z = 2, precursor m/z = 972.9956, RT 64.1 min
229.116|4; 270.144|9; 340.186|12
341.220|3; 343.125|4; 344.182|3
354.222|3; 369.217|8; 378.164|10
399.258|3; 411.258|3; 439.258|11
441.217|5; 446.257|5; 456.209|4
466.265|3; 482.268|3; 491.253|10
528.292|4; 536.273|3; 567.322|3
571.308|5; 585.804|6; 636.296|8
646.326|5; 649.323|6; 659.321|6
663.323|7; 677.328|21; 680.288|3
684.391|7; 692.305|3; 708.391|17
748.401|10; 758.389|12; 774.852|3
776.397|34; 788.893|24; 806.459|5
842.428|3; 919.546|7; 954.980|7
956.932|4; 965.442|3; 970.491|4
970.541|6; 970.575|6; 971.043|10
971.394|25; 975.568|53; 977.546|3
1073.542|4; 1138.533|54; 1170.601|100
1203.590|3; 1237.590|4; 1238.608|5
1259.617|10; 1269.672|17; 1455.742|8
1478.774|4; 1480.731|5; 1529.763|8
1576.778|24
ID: (ac)-LNVPLEVPTSDEVEAYK (0.40)
Assigned peaks: 1138.533: y10 | 788.893: y14(2+) | 1576.778: y14 | 708.391: b6 | 340.186: internal PLE | 439.258: internal VPLE | 270.144: b2 | 369.217: b3 | 1237.590: y11 | 341.220: a3 | 466.265: b4

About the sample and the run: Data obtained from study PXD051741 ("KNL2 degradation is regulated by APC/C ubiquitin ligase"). Source organism: Arabidopsis thaliana. Recorded for this sample: extract: IgG bead affinity purification, in-gel tryptic digest. Proteolytic enzyme: trypsin. Measured on maXis.